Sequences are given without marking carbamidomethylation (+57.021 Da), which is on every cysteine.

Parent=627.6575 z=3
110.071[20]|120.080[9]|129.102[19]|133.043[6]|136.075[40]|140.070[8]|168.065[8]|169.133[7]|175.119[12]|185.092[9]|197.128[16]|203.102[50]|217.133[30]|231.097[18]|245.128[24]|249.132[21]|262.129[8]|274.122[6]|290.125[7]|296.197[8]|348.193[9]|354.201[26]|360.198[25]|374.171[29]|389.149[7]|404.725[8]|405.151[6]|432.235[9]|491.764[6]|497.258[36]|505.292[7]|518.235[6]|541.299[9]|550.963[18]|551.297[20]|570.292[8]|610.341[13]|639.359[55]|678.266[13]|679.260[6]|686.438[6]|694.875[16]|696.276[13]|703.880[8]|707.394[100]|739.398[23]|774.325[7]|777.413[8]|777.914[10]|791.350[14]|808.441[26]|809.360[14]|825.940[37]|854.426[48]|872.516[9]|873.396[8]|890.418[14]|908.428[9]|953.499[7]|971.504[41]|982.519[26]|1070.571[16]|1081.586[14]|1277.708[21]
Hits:
- TEPFEPVVKDGHIWAR (confidence 99%)
Precursor mass error: -3.9 ppm
Order not shown by the fragments: T1-E2, P6-V7, G11-I13, W14-A15
Assigned peaks:
110.071[20] (immonium H)|120.080[9] (immonium F)|129.102[19] (?)|133.043[6] (?)|136.075[40] (?)|140.070[8] (?)|168.065[8] (?)|169.133[7] (?)|175.119[12] (y_1)|185.092[9] (?)|197.128[16] (?)|203.102[50] (a_2)|217.133[30] (?)|231.097[18] (b_2)|245.128[24] (?)|249.132[21] (?)|262.129[8] (?)|274.122[6] (?)|290.125[7] (?)|296.197[8] (int(PVV))|348.193[9] (?)|354.201[26] (?)|360.198[25] (?)|374.171[29] (int(EPF))|389.149[7] (?)|404.725[8] (?)|405.151[6] (?)|432.235[9] (y_3)|491.764[6] (y_8^2)|497.258[36] (?)|505.292[7] (?)|518.235[6] (?)|541.299[9] (y_9^2)|550.963[18] (y_14^3)|551.297[20] (y_14^3 iso1)|570.292[8] (int(PFEPV))|610.341[13] (?)|639.359[55] (y_11^2)|678.266[13] (?)|679.260[6] (?)|686.438[6] (?)|694.875[16] (y_12-H2O^2)|696.276[13] (?)|703.880[8] (y_12^2)|707.394[100] (?)|739.398[23] (y_6)|774.325[7] (?)|777.413[8] (y_13^2)|777.914[10] (y_13^2 iso1)|791.350[14] (?)|808.441[26] (?)|809.360[14] (?)|825.940[37] (y_14^2)|854.426[48] (y_7)|872.516[9] (?)|873.396[8] (?)|890.418[14] (?)|908.428[9] (?)|953.499[7] (?)|971.504[41] (?)|982.519[26] (y_8)|1070.571[16] (?)|1081.586[14] (y_9)|1277.708[21] (y_11)

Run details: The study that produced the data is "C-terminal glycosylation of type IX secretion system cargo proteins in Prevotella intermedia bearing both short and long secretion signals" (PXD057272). This sample is of Prevotella intermedia ATCC 25611 = DSM 20706 origin. Recorded for this sample: strain: ATCC 25611; medium: brain-heart infusion and tryptic soy broth with hemin, vitamin K and cysteine; time: 24 h growth. Proteolysis was carried out with trypsin. Instrument used: Orbitrap Fusion Lumos.